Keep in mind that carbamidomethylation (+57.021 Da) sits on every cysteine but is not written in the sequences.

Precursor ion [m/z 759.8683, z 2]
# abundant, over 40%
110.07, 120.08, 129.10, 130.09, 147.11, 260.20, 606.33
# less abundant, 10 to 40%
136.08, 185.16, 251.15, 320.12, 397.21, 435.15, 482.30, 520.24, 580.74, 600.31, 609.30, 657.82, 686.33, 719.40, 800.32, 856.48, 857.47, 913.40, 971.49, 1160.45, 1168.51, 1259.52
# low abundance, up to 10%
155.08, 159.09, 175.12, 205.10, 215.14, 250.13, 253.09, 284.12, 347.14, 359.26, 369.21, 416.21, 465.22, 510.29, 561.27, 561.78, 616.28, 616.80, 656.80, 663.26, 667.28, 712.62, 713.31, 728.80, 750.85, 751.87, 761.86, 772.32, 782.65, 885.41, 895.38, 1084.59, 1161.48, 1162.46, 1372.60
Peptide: FGDDLN(deam)HISCVIK 99%
Intensity explained: 73%; Source protein: BPTF-associated chromatin complex component 1 (BACC1, Q8IXM2); Location: 57-69; Taxon: Homo sapiens; Order not fixed by the main ion series: S9-C10
Marked peaks: 147.11 y1; 120.08 immonium F; 130.09 y1-17; 129.10 y1-18; 260.20 y2; 110.07 immonium H; 606.33 y5; 856.48 y7; 600.31 y10^2; 800.32 b7; 1259.52 b11; 686.33 y12^2; 913.40 b8; 251.15 int HI; 1160.45 b10; 971.49 y8; 719.40 y6; 435.15 b4; 580.74 b10^2; 657.82 y11^2; 320.12 b3; 1372.60 b12; 885.41 a8; 750.85 prec-18^2; 205.10 b2; 895.38 b8-18; 1084.59 y9; 772.32 a7; 663.26 b6; 359.26 y3; 253.09 int N(deam)H; 347.14 int SCV

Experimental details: Source species: Homo sapiens. Sample details: material: peripheral blood mononuclear cell nuclear extract; treatment: none (nuclear proteome); extract: nuclear extract, FASP digest; method: label-free, SAX fractionation; fraction: SAX pH 5. Protein cleavage by trypsin. Fragmented by HCD.